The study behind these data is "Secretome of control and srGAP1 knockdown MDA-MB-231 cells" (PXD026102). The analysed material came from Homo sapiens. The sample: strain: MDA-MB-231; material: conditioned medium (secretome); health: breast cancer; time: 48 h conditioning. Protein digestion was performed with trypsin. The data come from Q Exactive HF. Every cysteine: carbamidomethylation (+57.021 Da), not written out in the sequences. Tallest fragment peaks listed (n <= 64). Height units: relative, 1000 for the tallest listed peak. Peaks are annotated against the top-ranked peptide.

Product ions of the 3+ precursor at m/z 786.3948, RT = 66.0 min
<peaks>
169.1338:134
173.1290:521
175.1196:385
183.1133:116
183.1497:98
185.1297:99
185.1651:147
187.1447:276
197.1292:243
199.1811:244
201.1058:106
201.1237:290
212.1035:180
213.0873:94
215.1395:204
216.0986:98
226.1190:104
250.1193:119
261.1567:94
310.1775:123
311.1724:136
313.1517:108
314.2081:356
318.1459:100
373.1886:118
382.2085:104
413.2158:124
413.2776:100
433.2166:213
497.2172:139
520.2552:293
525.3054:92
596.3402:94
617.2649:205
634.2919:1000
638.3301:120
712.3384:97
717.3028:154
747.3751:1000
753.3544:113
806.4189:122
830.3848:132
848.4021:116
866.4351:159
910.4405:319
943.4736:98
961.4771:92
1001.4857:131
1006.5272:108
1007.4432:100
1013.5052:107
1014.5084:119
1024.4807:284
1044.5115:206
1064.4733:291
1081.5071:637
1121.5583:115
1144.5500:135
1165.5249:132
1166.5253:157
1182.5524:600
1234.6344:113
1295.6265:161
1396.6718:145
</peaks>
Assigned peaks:
175.1196: y1
433.2166: y4
520.2552: y5
634.2919: y6
747.3751: y7
910.4405: y8
1024.4807: y9
1081.5071: y10
1182.5524: y11
1295.6265: y12
1396.6718: y13
318.1459: b3
848.4021: b9
961.4771: b10
617.2649: y6-NH3
1064.4733: y10-NH3
1165.5249: y11-NH3
717.3028: b8-H2O
830.3848: b9-H2O
943.4736: b10-H2O
1044.5115: b11-H2O
187.1447: internal TL-CO
197.1292: internal TL-H2O
215.1395: internal TL
216.0986: internal GGT
1166.5253: y11-NH3 13C
Candidates, best first:
1. YGPMAGGTLLTLTGNYLNSGNSR (almost certain)
Monoisotopic mass: 2356.1481 Da
Bond coverage: 13 of 22
Protein: Hepatocyte growth factor receptor (MET, P08581)
Protein positions: 666-688
Species: Homo sapiens
Observed mass: 2356.163 Da
Order taken from the database: Y1-P3, M4-L9, G20-S22